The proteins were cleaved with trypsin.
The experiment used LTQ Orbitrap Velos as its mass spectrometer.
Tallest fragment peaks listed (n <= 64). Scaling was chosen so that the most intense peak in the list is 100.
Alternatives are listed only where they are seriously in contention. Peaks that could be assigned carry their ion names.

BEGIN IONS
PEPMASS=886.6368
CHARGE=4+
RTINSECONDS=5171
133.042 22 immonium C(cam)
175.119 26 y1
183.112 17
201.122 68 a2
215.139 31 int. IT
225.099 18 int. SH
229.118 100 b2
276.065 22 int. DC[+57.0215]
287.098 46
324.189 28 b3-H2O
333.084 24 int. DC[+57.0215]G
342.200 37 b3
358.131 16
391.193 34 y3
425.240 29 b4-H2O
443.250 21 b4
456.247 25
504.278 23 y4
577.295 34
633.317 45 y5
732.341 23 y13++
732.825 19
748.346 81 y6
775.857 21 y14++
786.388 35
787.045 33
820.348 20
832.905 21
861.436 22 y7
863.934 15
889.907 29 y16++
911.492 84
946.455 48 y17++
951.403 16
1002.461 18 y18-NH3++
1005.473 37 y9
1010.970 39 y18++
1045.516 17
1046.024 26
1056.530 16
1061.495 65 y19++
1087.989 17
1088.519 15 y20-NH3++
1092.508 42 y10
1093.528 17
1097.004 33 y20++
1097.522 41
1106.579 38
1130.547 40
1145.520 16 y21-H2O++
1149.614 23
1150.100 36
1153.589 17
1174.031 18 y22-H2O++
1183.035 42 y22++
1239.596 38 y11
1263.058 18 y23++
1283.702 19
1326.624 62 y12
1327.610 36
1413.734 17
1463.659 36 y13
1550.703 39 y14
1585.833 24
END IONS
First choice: EVITSDDGSDC[+57.0215]GDATELDISHSFSGSLDELSER
Conf.: 0.99
Mods: carbamidomethylation on C11
Precursor error: +1.9 ppm
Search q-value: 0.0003
Measured neutral mass: 3542.518 Da